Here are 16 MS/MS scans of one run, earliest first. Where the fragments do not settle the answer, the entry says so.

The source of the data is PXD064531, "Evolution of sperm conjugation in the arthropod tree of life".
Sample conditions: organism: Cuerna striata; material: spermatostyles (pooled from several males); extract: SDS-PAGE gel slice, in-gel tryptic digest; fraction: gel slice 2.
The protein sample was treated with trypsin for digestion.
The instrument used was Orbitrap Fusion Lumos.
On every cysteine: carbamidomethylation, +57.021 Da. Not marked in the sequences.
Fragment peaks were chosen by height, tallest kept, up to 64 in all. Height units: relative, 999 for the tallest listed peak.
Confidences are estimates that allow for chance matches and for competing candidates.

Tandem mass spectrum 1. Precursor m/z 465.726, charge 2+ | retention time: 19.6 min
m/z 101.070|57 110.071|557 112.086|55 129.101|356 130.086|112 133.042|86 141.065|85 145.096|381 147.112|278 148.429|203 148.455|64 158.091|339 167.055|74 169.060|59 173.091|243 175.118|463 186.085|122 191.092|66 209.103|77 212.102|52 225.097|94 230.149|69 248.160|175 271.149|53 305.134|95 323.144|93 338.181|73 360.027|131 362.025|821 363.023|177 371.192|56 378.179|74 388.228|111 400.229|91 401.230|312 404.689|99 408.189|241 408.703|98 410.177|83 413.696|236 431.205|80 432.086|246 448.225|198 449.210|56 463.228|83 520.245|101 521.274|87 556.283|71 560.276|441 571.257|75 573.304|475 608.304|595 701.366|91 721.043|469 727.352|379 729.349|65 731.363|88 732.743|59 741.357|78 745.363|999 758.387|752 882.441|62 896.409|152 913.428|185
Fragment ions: 147.112 [y1], 248.160 [y2], 408.189 [y3], 521.274 [y4], 608.304 [y5], 745.363 [y6], 408.703 [y7++], 186.085 [b2], 323.144 [b3], 410.177 [b4], 129.101 [y1-H2O], 130.086 [y1-NH3], 230.149 [y2-H2O], 727.352 [y6-H2O], 169.060 [b2-NH3], 305.134 [b3-H2O], 158.091 [a2], 338.181 [HSI internal], 110.071 [Imm-H], 133.042 [Imm-C(cam)]
First choice: NAHSICTK
Match confidence: very high, 99%
Close rivals: nothing close
PTMs: only the fixed ones | Intensity explained: 38% | Bond coverage: 7 of 7 | Residues the ladder does not order: none

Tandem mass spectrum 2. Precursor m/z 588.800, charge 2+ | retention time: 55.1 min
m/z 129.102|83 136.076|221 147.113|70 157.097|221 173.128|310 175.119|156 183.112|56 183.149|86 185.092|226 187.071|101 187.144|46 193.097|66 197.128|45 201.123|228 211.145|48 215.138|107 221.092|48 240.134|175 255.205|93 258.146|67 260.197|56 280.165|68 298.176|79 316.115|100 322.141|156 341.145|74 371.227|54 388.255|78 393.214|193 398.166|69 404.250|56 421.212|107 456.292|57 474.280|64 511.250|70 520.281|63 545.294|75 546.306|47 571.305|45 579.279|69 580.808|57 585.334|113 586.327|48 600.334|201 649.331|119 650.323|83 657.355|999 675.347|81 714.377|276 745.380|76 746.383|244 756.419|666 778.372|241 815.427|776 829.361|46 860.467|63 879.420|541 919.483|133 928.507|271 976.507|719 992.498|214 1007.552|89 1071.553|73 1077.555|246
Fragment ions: 175.119 [y1], 520.281 [y4], 649.331 [y5], 778.372 [y6], 879.420 [y7], 992.498 [y8], 185.092 [b2], 298.176 [b3], 456.292 [y4-CH4SO], 585.334 [y5-CH4SO], 714.377 [y6-CH4SO], 815.427 [y7-CH4SO], 928.507 [y8-CH4SO], 1071.553 [y9-H2O], 280.165 [b3-H2O], 157.097 [a2]
First choice: SPLTEEVVM[Oxidation]R
Match confidence: very high, 99%
Close rivals: nothing close
PTMs: oxidation on M9 | Intensity explained: 34% | Bond coverage: 6 of 9 | Residues the ladder does not order: S1-P2, V7-M9
Further peaks fit a co-eluting peptide: VTGYVGPDQLK, charge 2, m/z 588.82; its peaks: 147.113 [y1], 201.123 [b2], 258.146 [b3], 260.197 [y2], 388.255 [y3], 600.334 [y5], 657.355 [y6], 756.419 [y7], 919.483 [y8], 976.507 [y9], 1077.555 [y10]

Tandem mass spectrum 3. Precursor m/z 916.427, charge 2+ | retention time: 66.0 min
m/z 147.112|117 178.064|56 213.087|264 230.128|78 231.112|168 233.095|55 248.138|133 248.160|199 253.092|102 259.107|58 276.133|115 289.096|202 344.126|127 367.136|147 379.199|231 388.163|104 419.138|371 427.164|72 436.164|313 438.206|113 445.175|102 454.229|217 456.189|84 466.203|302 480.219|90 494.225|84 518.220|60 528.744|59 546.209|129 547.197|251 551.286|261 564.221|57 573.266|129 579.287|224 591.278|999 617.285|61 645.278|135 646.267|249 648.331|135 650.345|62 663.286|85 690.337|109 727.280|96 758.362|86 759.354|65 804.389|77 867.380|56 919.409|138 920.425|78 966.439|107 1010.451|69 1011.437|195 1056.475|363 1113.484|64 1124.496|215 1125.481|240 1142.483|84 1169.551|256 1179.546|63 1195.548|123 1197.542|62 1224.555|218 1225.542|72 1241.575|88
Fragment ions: 147.112 [y1], 248.160 [y2], 379.199 [y3], 494.225 [y4], 591.278 [y5], 690.337 [y6], 804.389 [y7], 919.409 [y8], 1056.475 [y9], 528.744 [y9++], 1169.551 [y10], 276.133 [b2], 436.164 [b3], 564.221 [b4], 663.286 [b5], 1142.483 [b9], 1241.575 [b10], 573.266 [y5-H2O], 259.107 [b2-NH3], 419.138 [b3-NH3], 546.209 [b4-H2O], 547.197 [b4-NH3], 645.278 [b5-H2O], 646.267 [b5-NH3], 758.362 [b6-H2O], 759.354 [b6-NH3], 1010.451 [b8-H2O], 1011.437 [b8-NH3], 1124.496 [b9-H2O], 1125.481 [b9-NH3], 1224.555 [b10-NH3], 248.138 [a2], 213.087 [PD internal], 233.095 [MT internal], 253.092 [HD internal], 289.096 [CQ internal], 344.126 [PDM internal], 367.136 [HDN internal], 388.163 [CQV internal], 445.175 [PDMT internal], 466.203 [HDNV internal], 480.219 [IHDN internal]
First choice: QFCQVIHDNVPDMTK
Match confidence: very high, 99%
Close rivals: nothing close
PTMs: only the fixed ones | Intensity explained: 76% | Bond coverage: 13 of 14 | Residues the ladder does not order: Q1-F2

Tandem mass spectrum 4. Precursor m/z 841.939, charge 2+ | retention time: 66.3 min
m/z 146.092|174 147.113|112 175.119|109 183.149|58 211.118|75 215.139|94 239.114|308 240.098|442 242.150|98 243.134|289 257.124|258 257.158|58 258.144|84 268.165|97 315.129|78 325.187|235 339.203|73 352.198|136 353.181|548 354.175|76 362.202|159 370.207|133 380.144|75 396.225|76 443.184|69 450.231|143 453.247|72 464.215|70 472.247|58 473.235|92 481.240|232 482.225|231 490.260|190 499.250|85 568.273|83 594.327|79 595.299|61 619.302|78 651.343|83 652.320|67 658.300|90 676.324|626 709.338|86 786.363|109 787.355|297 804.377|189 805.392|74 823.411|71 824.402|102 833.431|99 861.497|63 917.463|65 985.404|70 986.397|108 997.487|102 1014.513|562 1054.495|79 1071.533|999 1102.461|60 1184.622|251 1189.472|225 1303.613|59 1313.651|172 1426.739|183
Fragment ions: 147.113 [y1], 362.202 [y3], 490.260 [y4], 619.302 [y5], 676.324 [y6], 804.377 [y7], 917.463 [y8], 1014.513 [y9], 1071.533 [y10], 1184.622 [y11], 1313.651 [y12], 1426.739 [y13], 257.124 [b2], 370.207 [b3], 499.250 [b4], 257.158 [y2-H2O], 258.144 [y2-NH3], 472.247 [y4-H2O], 473.235 [y4-NH3], 786.363 [y7-H2O], 787.355 [y7-NH3], 450.231 [y8-H2O++], 997.487 [y9-NH3], 1054.495 [y10-NH3], 239.114 [b2-H2O], 240.098 [b2-NH3], 352.198 [b3-H2O], 353.181 [b3-NH3], 481.240 [b4-H2O], 482.225 [b4-NH3], 594.327 [b5-H2O], 595.299 [b5-NH3], 651.343 [b6-H2O], 652.320 [b6-NH3], 833.431 [p-NH3++], 215.139 [LE-CO internal], 242.150 [QL internal], 243.134 [LE internal], 268.165 [LGP internal], 315.129 [QGE internal], 339.203 [PLQ internal], 396.225 [GPLQ internal], 443.184 [QGEQ internal]
First choice: QQLELGPLQGEQSQK
Match confidence: very high, 99%
Close rivals: nothing close
PTMs: none | Intensity explained: 80% | Bond coverage: 12 of 14 | Residues the ladder does not order: S13-Q14

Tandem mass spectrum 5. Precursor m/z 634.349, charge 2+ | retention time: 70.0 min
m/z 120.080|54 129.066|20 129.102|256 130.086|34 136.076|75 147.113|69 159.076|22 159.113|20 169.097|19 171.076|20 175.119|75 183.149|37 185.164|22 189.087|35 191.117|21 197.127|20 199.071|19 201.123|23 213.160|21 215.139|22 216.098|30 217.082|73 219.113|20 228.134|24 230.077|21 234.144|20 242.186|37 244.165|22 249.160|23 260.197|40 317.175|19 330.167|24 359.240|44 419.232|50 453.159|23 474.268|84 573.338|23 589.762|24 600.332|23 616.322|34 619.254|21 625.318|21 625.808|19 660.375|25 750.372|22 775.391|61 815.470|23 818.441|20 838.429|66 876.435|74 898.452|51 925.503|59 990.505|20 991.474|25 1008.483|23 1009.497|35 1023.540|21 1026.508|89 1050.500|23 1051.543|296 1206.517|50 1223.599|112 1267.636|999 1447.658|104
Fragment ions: 147.113 [y1], 260.197 [y2], 898.452 [y7], 1026.508 [y8], 242.186 [b2], 129.102 [y1-H2O], 130.086 [y1-NH3], 573.338 [y5-H2O], 330.167 [b5-H2O++], 991.474 [b8-NH3], 120.080 [Imm-F]
First choice: LKQFCSLMLK
Match confidence: high, 90%
Close rivals: nothing close
PTMs: only the fixed ones | Intensity explained: 18% | Bond coverage: 4 of 9 | Residues the ladder does not order: L1-K2, F4-M8

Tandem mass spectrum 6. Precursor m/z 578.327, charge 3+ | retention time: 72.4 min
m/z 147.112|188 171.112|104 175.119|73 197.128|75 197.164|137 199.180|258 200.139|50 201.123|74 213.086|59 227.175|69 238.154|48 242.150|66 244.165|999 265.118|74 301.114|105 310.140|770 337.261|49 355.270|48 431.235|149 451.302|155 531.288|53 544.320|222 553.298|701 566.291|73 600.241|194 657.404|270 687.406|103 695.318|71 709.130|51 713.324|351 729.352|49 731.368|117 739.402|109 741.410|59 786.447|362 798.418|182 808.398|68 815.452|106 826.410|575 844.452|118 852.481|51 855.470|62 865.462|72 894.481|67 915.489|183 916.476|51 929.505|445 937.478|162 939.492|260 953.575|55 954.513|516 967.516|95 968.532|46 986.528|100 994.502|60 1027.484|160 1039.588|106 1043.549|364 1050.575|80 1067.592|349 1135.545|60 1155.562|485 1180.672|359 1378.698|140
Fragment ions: 147.112 [y1], 244.165 [y2], 553.298 [y5], 1378.698 [y12], 355.270 [b3], 954.513 [b8], 1067.592 [b9], 1180.672 [b10], 337.261 [b3-H2O], 937.478 [b8-NH3], 1039.588 [a9], 310.140 [PPD internal], 600.241 [PYSHD internal], 713.324 [PYSHDL internal]
First choice: KILPYSHDLIPPDPK
Match confidence: very high, 99%
Close rivals: nothing close
PTMs: none | Intensity explained: 42% | Bond coverage: 6 of 14 | Residues the ladder does not order: K1-L3, P4-D8, P11-D13

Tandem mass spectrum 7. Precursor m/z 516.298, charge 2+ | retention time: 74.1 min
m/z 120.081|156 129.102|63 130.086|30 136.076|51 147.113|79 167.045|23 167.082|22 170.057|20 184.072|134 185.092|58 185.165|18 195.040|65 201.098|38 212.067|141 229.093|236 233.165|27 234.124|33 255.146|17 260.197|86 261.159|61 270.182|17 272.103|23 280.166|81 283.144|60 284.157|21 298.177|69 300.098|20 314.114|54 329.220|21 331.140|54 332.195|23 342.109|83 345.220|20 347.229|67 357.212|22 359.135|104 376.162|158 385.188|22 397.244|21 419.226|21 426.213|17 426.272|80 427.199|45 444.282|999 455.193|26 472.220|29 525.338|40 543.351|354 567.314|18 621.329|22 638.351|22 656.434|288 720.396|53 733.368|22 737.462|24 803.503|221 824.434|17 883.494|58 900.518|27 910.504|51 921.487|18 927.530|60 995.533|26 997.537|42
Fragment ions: 147.113 [y1], 260.197 [y2], 347.229 [y3], 444.282 [y4], 543.351 [y5], 656.434 [y6], 803.503 [y7], 229.093 [b2], 376.162 [b3], 129.102 [y1-H2O], 130.086 [y1-NH3], 329.220 [y3-H2O], 426.272 [y4-H2O], 525.338 [y5-H2O], 900.518 [y8-NH3], 212.067 [b2-NH3], 359.135 [b3-NH3], 472.220 [b4-NH3], 201.098 [a2], 167.082 [PS-H2O internal], 185.092 [PS internal], 233.165 [FL-CO internal], 261.159 [FL internal], 280.166 [PSI-H2O internal], 298.177 [PSI internal], 397.244 [LVPS internal], 120.081 [Imm-F]
First choice: NNFLVPSIK
Match confidence: very high, 99%
Close rivals: nothing close
PTMs: none | Intensity explained: 73% | Bond coverage: 7 of 8 | Residues the ladder does not order: none
Further peaks fit a co-eluting peptide: TKPQGLPWASGLYK, charge 3, m/z 515.95; its peaks: 567.314 [y5], 638.351 [y6], 824.434 [y7], 921.487 [y8]

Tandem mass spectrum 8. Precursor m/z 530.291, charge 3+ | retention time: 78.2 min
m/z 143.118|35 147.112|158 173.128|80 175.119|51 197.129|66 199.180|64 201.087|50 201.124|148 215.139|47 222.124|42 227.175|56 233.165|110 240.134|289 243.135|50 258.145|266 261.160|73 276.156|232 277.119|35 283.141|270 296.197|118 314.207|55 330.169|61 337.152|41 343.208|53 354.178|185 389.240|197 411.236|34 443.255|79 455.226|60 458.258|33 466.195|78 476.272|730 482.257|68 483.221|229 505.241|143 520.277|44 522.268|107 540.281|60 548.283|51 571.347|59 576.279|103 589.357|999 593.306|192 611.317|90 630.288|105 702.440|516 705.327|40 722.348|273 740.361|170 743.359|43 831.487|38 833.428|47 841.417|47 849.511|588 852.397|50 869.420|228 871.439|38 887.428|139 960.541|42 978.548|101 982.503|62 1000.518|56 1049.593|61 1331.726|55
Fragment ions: 147.112 [y1], 276.156 [y2], 389.240 [y3], 476.272 [y4], 589.357 [y5], 702.440 [y6], 849.511 [y7], 978.548 [y8], 1049.593 [y9], 1331.726 [y12], 258.145 [b2], 540.281 [b5], 611.317 [b6], 740.361 [b7], 887.428 [b8], 1000.518 [b9], 458.258 [y4-H2O], 571.347 [y5-H2O], 343.208 [y6-NH3++], 960.541 [y8-H2O], 240.134 [b2-H2O], 522.268 [b5-H2O], 593.306 [b6-H2O], 722.348 [b7-H2O], 869.420 [b8-H2O], 982.503 [b9-H2O], 173.128 [LS-CO internal], 199.180 [LL-CO internal], 201.087 [AE internal], 201.124 [LS internal], 215.139 [LE-CO internal], 227.175 [LL internal], 233.165 [FL-CO internal], 243.135 [LE internal], 261.160 [FL internal], 277.119 [EF internal], 283.141 [PGQ internal], 296.197 [LLS-H2O internal], 314.207 [LLS internal], 330.169 [SLE internal], 354.178 [PGQA internal], 411.236 [KPGQ internal], 483.221 [PGQAE internal], 630.288 [PGQAEF internal]
First choice: EKPGQAEFLLSLEK
Match confidence: very high, 99%
Close rivals: nothing close
PTMs: none | Intensity explained: 87% | Bond coverage: 10 of 13 | Residues the ladder does not order: E1-K2, P3-Q5

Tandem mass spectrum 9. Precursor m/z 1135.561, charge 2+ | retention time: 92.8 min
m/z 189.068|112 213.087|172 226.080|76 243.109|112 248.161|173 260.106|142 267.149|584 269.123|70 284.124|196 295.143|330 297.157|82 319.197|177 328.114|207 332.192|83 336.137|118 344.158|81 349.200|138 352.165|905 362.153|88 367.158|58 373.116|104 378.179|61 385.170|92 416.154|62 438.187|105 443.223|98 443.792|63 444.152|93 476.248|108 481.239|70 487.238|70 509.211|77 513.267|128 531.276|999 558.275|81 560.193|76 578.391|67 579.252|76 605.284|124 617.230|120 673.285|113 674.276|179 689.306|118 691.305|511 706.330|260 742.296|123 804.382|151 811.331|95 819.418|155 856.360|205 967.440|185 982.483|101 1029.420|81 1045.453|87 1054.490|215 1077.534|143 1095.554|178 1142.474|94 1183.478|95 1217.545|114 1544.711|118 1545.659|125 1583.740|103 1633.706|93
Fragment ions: 248.161 [y2], 476.248 [y4], 605.284 [y5], 706.330 [y6], 819.418 [y7], 982.483 [y8], 1095.554 [y9], 443.223 [b4], 689.306 [y6-NH3], 1077.534 [y18-NH3++], 297.157 [b3-H2O], 1045.453 [b9-NH3]
First choice: VTNQMLNTCILYLTENNTK
Match confidence: high, 90%
Close rivals: nothing close
PTMs: only the fixed ones | Intensity explained: 16% | Bond coverage: 8 of 18 | Residues the ladder does not order: V1-Q4, M5-I10, T18-K19

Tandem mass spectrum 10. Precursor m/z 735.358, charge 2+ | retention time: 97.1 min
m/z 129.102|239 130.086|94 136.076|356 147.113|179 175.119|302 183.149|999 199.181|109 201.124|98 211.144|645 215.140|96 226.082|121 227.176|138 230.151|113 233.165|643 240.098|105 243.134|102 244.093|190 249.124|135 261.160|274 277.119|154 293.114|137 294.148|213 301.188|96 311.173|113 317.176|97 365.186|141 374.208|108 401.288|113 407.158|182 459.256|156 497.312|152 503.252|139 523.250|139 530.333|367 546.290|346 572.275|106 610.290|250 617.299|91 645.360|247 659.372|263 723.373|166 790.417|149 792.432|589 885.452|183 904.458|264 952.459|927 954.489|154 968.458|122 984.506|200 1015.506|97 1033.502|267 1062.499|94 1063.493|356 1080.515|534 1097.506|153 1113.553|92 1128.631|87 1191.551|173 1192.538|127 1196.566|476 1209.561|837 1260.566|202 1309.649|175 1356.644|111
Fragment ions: 175.119 [y1], 401.288 [y3], 530.333 [y4], 645.360 [y5], 792.432 [y6], 952.459 [y7], 1080.515 [y8], 1209.561 [y9], 1356.644 [y10], 261.160 [b2], 1062.499 [y8-H2O], 1063.493 [y8-NH3], 1191.551 [y9-H2O], 1192.538 [y9-NH3], 233.165 [a2]
First choice: LFEQCFDELIR
Match confidence: very high, 99%
Close rivals: nothing close
PTMs: only the fixed ones | Intensity explained: 38% | Bond coverage: 9 of 10 | Residues the ladder does not order: none

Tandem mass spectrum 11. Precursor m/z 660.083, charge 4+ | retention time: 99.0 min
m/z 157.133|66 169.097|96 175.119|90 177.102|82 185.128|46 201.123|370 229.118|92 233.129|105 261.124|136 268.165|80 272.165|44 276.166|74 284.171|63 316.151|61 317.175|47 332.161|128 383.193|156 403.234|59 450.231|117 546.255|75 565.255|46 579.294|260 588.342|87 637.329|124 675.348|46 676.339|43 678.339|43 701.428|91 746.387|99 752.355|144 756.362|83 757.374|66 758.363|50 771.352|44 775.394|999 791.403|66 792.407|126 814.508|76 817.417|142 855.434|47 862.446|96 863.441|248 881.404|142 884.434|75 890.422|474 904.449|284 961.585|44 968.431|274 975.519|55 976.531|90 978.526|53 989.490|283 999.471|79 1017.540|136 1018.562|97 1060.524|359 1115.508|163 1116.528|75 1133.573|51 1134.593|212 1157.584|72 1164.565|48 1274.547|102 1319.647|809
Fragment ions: 284.171 [y2], 675.348 [y5], 746.387 [y6], 817.417 [y7], 904.449 [y8], 1017.540 [y9], 1164.565 [y10], 229.118 [b2], 316.151 [b3], 884.434 [b8], 999.471 [b9], 678.339 [b12-NH3++], 201.123 [a2]
First choice: DLSPVEKDDILFTM[Oxidation]LSAADLYHK
Match confidence: very high, 99%
Close rivals: nothing close
PTMs: oxidation on M14 | Intensity explained: 17% | Bond coverage: 11 of 22 | Residues the ladder does not order: D1-L2, P4-D8, I10-T13, D19-Y21, H22-K23

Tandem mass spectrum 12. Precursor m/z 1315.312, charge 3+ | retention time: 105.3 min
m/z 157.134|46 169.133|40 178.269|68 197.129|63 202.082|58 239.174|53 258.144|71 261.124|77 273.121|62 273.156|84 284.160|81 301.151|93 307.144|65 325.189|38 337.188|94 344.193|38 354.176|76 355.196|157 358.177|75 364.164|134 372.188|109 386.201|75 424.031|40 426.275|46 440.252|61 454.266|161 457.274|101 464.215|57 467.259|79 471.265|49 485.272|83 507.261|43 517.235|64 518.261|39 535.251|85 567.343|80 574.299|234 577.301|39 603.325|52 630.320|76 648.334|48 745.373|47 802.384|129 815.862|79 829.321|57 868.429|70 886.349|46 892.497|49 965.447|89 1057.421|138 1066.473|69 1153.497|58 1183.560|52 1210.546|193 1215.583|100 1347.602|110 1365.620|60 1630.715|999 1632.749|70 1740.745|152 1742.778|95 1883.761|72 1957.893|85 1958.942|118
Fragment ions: 307.144 [y2], 364.164 [y3], 574.299 [y5], 745.373 [y7], 802.384 [y8], 965.447 [y9], 1210.546 [y12], 1347.602 [y13], 1630.715 [y16], 815.862 [y16++], 1365.620 [y26++], 386.201 [b5], 485.272 [b6], 648.334 [b7], 1740.745 [y17-H2O], 467.259 [b6-H2O], 630.320 [b7-H2O], 157.134 [a2], 457.274 [a6], 169.133 [PV-CO internal], 197.129 [PV internal], 202.082 [SGG internal], 258.144 [LSG internal], 261.124 [YP internal], 284.160 [PVS internal], 301.151 [SGGV internal], 355.196 [PVSA internal], 358.177 [PIM[Oxidation] internal], 454.266 [PVSAV internal], 471.265 [PIM[Oxidation]L internal]
First choice: ALSGGVYPVSAVLADDPIM[Oxidation]LSIQPGEHGSTYGGNPLGCK
Match confidence: high, 90%
Close rivals: nothing close
PTMs: oxidation on M19 | Intensity explained: 62% | Bond coverage: 13 of 38 | Residues the ladder does not order: A1-G5, P8-L13, A14-Q23, P24-E26, G28-T30, G33-N34, P35-L36, C38-K39

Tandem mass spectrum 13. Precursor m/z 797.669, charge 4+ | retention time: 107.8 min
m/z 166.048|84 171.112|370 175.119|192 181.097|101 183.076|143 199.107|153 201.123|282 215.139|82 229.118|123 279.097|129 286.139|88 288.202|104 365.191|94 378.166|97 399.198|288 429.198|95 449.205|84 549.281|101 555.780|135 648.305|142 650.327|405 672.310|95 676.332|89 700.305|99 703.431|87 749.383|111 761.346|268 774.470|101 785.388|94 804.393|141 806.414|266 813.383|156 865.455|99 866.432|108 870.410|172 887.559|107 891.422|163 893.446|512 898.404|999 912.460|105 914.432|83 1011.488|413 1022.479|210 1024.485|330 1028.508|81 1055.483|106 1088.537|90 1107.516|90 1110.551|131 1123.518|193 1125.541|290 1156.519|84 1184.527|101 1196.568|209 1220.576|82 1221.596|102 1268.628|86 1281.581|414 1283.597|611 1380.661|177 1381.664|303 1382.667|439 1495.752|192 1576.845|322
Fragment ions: 703.431 [y7], 774.470 [y8], 887.559 [y9], 1576.845 [y15], 648.305 [b6], 806.414 [b15++], 912.460 [b17++], 183.076 [b2-NH3]
First choice: AQYDVAVASEVIEHVPDKDSFLAATVATLK
Match confidence: low, 60%
Close rivals: anything else [low, 40%]

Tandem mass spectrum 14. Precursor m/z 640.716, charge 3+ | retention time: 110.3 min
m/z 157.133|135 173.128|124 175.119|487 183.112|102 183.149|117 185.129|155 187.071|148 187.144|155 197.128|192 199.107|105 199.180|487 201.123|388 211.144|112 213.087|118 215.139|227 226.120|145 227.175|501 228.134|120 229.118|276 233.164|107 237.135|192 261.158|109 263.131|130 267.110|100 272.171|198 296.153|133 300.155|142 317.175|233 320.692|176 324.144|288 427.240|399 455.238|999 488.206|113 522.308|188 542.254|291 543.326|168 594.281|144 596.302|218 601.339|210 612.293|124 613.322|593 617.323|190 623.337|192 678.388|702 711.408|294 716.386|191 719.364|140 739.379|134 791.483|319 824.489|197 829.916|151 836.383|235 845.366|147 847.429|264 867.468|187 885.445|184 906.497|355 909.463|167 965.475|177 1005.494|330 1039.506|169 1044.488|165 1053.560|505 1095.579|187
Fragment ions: 175.119 [y1], 543.326 [y5], 272.171 [y5++], 320.692 [y6++], 711.408 [y7], 824.489 [y8], 227.175 [b2], 199.180 [a2]
First choice: LLLPAPSIGSFIAPPGTIR
Match confidence: high, 90%
Close rivals: nothing close
PTMs: none | Intensity explained: 17% | Bond coverage: 6 of 18 | Residues the ladder does not order: L3-F11, P15-I18

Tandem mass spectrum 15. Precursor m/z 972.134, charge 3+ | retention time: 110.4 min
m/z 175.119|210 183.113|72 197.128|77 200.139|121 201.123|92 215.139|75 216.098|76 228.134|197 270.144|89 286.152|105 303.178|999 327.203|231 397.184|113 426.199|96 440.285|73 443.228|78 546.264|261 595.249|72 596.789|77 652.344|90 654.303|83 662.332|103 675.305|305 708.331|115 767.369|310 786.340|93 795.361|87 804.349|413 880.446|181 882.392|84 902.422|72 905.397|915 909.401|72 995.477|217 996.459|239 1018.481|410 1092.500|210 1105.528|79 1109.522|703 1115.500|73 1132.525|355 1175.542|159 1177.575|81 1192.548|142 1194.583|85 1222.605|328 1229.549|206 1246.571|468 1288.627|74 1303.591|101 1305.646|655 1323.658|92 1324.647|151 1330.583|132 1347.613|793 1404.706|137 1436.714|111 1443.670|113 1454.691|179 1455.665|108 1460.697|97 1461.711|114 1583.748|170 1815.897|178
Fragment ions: 175.119 [y1], 303.178 [y2], 546.264 [y4], 675.305 [y5], 804.349 [y6], 905.397 [y7], 1018.481 [y8], 1132.525 [y9], 1246.571 [y10], 1347.613 [y11], 1460.697 [y12], 201.123 [b2], 652.344 [b6], 767.369 [b7], 880.446 [b8], 995.477 [b9], 1109.522 [b10], 1222.605 [b11], 1323.658 [b12], 662.332 [b12++], 1454.691 [b13], 286.152 [y2-NH3], 786.340 [y6-H2O], 1115.500 [y9-NH3], 1229.549 [y10-NH3], 1330.583 [y11-NH3], 1443.670 [y12-NH3], 183.113 [b2-H2O], 270.144 [b3-H2O], 1092.500 [b10-NH3], 1305.646 [b12-H2O], 197.128 [LT-H2O internal], 200.139 [VQ-CO internal], 215.139 [LT internal], 216.098 [TN internal], 228.134 [VQ internal], 443.228 [ITNN internal], 1461.711 [y12 13C]
First choice: ISSVQHDLDNLTMITNNLTEEQDQR
Match confidence: very high, 99%
Close rivals: nothing close
PTMs: none | Intensity explained: 77% | Bond coverage: 19 of 24 | Residues the ladder does not order: I1-S2, S3-H6, Q22-D23

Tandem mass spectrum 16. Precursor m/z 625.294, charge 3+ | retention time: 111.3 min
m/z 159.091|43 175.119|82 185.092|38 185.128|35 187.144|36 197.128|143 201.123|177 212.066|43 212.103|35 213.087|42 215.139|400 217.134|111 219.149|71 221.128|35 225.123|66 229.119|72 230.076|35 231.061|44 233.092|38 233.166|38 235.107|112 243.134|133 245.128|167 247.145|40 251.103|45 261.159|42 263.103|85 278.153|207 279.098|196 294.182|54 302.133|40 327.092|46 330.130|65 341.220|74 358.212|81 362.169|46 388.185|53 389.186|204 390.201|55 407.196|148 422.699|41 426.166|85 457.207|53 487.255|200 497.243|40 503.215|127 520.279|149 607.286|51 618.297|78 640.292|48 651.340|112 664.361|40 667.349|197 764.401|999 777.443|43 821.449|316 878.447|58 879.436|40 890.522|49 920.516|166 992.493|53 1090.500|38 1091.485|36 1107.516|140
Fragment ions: 278.153 [y2], 407.196 [y3], 520.279 [y4], 667.349 [y5], 764.401 [y6], 878.447 [y7], 992.493 [y8], 1107.516 [y9], 243.134 [b2], 389.186 [y3-H2O], 225.123 [b2-H2O], 388.185 [b3-H2O], 503.215 [b4-H2O], 215.139 [a2], 212.103 [NP internal], 217.134 [PF-CO internal], 219.149 [FV-CO internal], 230.076 [DN internal], 233.166 [FI-CO internal], 235.107 [DF-CO internal], 245.128 [PF internal], 247.145 [FV internal], 251.103 [YD-CO internal], 261.159 [FI internal], 263.103 [DF internal], 279.098 [YD internal], 358.212 [PFI internal], 362.169 [DFV internal], 390.201 [FIE internal], 426.166 [YDF internal], 487.255 [PFIE internal], 618.297 [PFIEM internal]
First choice: ELYDFVDNNPFIEMK
Match confidence: very high, 99%
Close rivals: nothing close
PTMs: none | Intensity explained: 67% | Bond coverage: 9 of 14 | Residues the ladder does not order: E1-L2, Y3-V6, M14-K15